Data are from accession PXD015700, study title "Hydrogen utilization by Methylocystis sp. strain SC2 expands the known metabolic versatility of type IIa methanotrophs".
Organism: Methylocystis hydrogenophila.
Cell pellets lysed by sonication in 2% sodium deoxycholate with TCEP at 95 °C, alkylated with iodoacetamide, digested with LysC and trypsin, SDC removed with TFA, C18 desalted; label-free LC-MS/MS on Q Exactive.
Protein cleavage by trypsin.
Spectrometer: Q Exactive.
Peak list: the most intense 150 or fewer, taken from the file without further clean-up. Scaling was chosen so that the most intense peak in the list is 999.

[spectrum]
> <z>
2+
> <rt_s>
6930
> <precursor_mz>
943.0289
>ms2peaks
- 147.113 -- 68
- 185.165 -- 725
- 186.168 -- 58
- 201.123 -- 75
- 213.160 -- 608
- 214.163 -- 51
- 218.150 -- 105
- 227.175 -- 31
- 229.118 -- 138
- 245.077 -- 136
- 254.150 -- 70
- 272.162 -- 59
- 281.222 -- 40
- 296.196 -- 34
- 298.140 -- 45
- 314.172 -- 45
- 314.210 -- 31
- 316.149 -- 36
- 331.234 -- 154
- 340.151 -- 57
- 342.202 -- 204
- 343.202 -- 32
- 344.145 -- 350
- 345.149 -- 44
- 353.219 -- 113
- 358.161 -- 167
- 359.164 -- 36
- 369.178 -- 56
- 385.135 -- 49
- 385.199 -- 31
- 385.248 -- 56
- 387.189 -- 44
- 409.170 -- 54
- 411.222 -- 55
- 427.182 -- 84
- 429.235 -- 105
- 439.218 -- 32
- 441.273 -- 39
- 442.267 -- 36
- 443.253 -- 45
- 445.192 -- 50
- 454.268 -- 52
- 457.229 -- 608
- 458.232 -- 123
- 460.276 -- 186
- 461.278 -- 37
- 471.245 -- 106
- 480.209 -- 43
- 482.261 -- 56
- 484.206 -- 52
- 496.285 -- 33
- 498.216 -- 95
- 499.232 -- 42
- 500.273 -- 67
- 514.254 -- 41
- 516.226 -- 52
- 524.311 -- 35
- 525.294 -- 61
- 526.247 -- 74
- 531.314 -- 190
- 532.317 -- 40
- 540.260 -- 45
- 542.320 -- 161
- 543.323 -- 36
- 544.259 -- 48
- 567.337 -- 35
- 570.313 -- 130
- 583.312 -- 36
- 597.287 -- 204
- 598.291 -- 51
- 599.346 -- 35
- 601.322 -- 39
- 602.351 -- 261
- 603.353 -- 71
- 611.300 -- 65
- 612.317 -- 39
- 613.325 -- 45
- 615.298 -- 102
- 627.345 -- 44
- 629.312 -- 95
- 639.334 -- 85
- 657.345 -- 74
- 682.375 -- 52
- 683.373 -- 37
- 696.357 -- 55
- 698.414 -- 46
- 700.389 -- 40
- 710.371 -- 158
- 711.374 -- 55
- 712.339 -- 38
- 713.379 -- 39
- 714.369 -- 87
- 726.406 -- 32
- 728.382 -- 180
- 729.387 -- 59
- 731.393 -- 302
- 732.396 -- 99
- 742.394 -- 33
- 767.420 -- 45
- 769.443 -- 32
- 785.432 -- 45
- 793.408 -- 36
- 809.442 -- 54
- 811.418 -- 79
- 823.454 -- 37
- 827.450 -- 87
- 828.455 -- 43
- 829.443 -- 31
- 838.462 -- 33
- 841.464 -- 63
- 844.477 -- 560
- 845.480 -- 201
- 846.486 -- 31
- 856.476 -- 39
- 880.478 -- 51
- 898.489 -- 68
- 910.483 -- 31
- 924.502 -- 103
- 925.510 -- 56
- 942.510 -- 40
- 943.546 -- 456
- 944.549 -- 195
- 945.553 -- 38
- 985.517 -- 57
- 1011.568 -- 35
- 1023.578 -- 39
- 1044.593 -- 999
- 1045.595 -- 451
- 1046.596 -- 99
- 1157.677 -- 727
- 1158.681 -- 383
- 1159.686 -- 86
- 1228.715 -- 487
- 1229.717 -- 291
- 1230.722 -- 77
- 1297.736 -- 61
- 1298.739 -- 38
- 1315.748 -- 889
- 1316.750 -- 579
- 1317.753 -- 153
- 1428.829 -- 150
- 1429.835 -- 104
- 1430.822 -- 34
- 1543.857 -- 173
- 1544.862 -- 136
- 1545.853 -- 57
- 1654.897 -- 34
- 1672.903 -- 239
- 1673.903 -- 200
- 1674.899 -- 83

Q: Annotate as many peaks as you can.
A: y1 +K 147.113 | y2 +A 218.150 | y3 +L 331.234 | y4 +E 460.276 | y5 +A 531.314 | y6 +A 602.351 | y7 +E 731.393 | y8 +L 844.477 | y10 +TV 1044.593 | y11 +L 1157.677 | y12 +A 1228.715 | y13 +S 1315.748 | y14 +L 1428.829 | y15 +D 1543.857 | y16 +E 1672.903 | b2 +IV 213.160 | b3 +E 342.202 | b4 +D 457.229 | b5 +L 570.313 | b6 +S 657.345 | b7 +A 728.382 | b8 +L 841.464 | y2-NH3 201.123 | y4-H2O 442.267 | y4-NH3 443.253 | y7-H2O 713.379 | y7-NH3 714.369 | y8-NH3 827.450 | y13-H2O 1297.736 | y16-H2O 1654.897 | b4-H2O 439.218 | b6-H2O 639.334 | b7-H2O 710.371 | b8-H2O 823.454 | b9-H2O 924.502 | b10-H2O 1023.578 | a2 185.165 | a3 314.210 | a4 429.235 | a5 542.320 | a7 700.389 | int VE 229.118 | int ED 245.077 | int LSA-H2O 254.150 | int LSA 272.162 | int DLS-H2O 298.140 | int LEA 314.172 | int DLS 316.149 | int EDL-H2O 340.151 | int VED 344.145 | int EDL 358.161 | int DLSA 387.189 | int EDLS 445.192 | a2 isotope 186.168 | b2 isotope 214.163 | b3 isotope 343.202 | int VED isotope 345.149 | int EDL isotope 359.164 | b4 isotope 458.232 | y4 isotope 461.278 | y5 isotope 532.317 | a5 isotope 543.323 | y6 isotope 603.353 | b7-H2O isotope 711.374 | b7 isotope 729.387 | y7 isotope 732.396 | y8-NH3 isotope 828.455 | y8 isotope 845.480 | y8 2nd isotope 846.486 | b9-H2O isotope 925.510 | y10 isotope 1045.595 | y10 2nd isotope 1046.596 | y11 isotope 1158.681 | y11 2nd isotope 1159.686 | y12 isotope 1229.717 | y12 2nd isotope 1230.722 | y13-H2O isotope 1298.739 | y13 isotope 1316.750 | y13 2nd isotope 1317.753 | y14 isotope 1429.835 | y15 isotope 1544.862 | y15 2nd isotope 1545.853 | y16 isotope 1673.903 | y16 2nd isotope 1674.899

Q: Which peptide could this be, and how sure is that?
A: IVEDLSALTVLEAAELAK
Match confidence: 99%

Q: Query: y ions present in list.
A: y1, y2, y3, y4, y5, y6, y7, y8, y10, y11, y12, y13, y14, y15 and y16.

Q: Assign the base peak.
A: m/z 1044.593 represents y10, namely the last 10 residues (TVLEAAELAK), charge 1+.

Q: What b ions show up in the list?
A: b2, b3, b4, b5, b6, b7 and b8.